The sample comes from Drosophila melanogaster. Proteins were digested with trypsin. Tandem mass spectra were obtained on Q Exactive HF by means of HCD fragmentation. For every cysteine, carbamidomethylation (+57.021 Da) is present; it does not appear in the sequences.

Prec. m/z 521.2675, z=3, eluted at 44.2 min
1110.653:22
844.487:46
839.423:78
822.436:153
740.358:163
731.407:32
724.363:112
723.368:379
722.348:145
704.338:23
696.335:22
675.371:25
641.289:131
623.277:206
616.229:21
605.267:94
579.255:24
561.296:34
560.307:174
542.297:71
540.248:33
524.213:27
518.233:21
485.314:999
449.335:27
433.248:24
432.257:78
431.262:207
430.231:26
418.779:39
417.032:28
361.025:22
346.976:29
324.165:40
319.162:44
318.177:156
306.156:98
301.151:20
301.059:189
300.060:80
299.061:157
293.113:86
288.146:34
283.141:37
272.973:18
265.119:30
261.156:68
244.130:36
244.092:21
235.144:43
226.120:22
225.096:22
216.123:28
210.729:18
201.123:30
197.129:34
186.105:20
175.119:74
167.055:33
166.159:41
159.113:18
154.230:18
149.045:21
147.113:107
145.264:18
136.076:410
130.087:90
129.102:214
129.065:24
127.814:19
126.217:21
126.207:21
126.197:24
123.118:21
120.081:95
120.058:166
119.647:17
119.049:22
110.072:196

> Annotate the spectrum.
110.072 = H immonium | 129.102 = y1-H2O | 130.087 = y1-NH3 | 136.076 = Y immonium | 147.113 = y1 | 159.113 = a2 | 201.123 = int TV | 225.096 = int SH | 244.130 = y2-NH3 | 261.156 = y2 | 265.119 = int YE-CO | 293.113 = int YE | 301.151 = y3-NH3 | 306.156 = b3-H2O | 318.177 = y3 | 324.165 = b3 | 431.262 = y4 | 542.297 = y5-H2O | 560.307 = y5 | 623.277 = b6-H2O | 641.289 = b6 | 722.348 = b7-H2O | 723.368 = y6 | 740.358 = b7 | 822.436 = y7 | 839.423 = b8

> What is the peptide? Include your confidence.
VSHDTTVVYELGNK, high, 99%

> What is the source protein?
Apolipophorins (apolpp, Q9V496), residues 1021 to 1034; number of other genes with the same peptide: 1.

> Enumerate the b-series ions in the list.
b3, b6, b7 and b8.